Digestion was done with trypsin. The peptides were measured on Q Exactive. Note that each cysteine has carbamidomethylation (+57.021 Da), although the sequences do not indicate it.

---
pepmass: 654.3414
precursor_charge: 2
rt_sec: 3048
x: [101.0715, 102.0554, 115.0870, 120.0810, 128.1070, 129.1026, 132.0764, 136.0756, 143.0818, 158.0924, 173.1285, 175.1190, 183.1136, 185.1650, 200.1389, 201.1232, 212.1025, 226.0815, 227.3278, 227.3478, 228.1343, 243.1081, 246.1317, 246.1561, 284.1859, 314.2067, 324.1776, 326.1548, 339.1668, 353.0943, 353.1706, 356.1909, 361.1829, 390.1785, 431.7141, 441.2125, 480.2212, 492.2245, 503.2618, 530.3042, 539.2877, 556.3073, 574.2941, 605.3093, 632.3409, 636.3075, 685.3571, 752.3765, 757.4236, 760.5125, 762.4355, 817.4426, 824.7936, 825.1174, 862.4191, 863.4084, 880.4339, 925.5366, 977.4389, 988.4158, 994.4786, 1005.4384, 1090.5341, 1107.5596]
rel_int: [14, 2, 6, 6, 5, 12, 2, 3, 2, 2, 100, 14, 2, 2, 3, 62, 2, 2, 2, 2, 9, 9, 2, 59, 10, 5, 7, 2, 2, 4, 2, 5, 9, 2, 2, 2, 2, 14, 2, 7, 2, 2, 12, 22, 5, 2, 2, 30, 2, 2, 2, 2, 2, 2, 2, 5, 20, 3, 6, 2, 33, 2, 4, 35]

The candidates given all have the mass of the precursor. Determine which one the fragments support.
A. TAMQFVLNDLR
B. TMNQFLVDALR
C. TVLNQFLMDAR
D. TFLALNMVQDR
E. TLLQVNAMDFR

C, sequence TVLNQFLMDAR. Matches among the b and y ions: 1 for A, 1 for B, 12 for C, 1 for D and 1 for E.

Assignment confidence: 99%
Explained peaks: 101.0715 is imm. Q, 120.0810 is imm. F, 158.0924 is y1-NH3, 173.1285 is a2, 175.1190 is y1, 183.1136 is b2-H2O, 200.1389 is int(LN-CO), 201.1232 is b2, 228.1343 is int(LN), 243.1081 is int(NQ), 246.1561 is y2, 314.2067 is b3, 356.1909 is int(LNQ), 361.1829 is y3, 390.1785 is int(NQF), 431.7141 is y7-H2O++, 492.2245 is y4, 503.2618 is int(LNQF), 539.2877 is b5-NH3, 556.3073 is b5, 605.3093 is y5, 752.3765 is y6, 862.4191 is y7-H2O, 863.4084 is y7-NH3, 880.4339 is y7, 994.4786 is y8, 1090.5341 is y9-NH3, 1107.5596 is y9